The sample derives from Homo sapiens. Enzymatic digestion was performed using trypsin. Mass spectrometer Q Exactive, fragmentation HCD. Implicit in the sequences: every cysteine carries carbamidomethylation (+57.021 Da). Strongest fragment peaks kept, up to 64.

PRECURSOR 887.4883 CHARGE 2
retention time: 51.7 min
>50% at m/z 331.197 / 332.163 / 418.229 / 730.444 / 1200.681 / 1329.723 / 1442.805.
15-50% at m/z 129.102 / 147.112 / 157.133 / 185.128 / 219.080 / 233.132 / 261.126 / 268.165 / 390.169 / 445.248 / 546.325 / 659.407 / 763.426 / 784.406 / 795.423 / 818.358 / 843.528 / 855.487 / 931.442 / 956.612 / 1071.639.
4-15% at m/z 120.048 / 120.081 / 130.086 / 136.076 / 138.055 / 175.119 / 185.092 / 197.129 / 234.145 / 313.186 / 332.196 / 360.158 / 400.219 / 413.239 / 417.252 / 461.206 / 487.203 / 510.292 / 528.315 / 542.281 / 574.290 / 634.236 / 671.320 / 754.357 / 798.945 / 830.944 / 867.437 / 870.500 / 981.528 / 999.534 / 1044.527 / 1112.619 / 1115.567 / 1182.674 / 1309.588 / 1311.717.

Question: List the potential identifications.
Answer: {"LAM[Oxidation]LEEDLLALKSPSK": 0.99}

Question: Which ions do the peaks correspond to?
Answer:
332.163,b3
418.229,y4
331.197,y3
1200.681,y11
1329.723,y12
730.444,y7
1442.805,y13
546.325,y5
843.528,y8
659.407,y6
1071.639,y10
855.487,precursor-64^2
185.128,b2
956.612,y9
129.102,y1-18
157.133,a2
233.132,internal M[Oxidation]L-28
261.126,internal M[Oxidation]L
147.112,y1
931.442,b8
268.165,b3-64
795.423,y14^2
818.358,b7
219.080,internal AM[Oxidation]
763.426,y14-64^2
390.169,internal M[Oxidation]LE
445.248,b4
400.219,y4-18
574.290,b5
461.206,internal AM[Oxidation]LE
830.944,y15^2
798.945,y15-64^2
234.145,y2
1311.717,y12-18
510.292,b5-64
417.252,a4
313.186,y3-18
185.092,internal SP
1115.567,b10
1182.674,y11-18
130.086,y1-17
754.357,b7-64
1044.527,b9
413.239,internal DLLA
528.315,y5-18
487.203,internal LEED